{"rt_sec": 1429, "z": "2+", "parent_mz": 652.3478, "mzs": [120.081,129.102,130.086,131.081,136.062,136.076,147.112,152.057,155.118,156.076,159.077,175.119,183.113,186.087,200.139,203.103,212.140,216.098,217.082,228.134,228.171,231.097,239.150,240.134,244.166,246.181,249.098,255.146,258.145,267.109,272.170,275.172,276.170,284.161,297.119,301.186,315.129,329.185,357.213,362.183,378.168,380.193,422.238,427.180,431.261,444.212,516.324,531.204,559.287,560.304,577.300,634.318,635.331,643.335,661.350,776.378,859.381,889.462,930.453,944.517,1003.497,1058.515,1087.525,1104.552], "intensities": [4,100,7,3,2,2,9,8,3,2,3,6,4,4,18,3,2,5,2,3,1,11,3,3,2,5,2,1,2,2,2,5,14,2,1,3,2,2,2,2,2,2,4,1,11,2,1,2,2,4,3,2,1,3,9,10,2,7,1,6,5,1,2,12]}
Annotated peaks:
147.112 y1 +K
246.181 y2 +V
431.261 y4 +GQ
560.304 y5 +E
661.350 y6 +T
776.378 y7 +D
889.462 y8 +L
1003.497 y9 +N
1104.552 y10 +T
200.139 b2 +AK
301.186 b3 +T
643.335 b6 +NLD
930.453 b9 +TEG
1058.515 b10 +Q
129.102 y1-H2O
130.086 y1-NH3
228.171 y2-H2O
357.213 y3-NH3
1087.525 y10-NH3
183.113 b2-NH3
284.161 b3-NH3
297.119 int EGQ-H2O
315.129 int EGQ
444.212 int TNLD
Rank 1: AKTNLDTEGQVK (prob. 99%)
PTMs: none
Chemical formula: C54H94N16O21
Precursor mass error: +2.4 ppm
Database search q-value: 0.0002

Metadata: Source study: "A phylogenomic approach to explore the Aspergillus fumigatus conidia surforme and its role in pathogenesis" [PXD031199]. Sample conditions: material: conidial surface peptides (trypsin shaving); medium: potato dextrose agar. The digesting enzyme was trypsin. Tandem mass spectra were obtained on Q Exactive HF.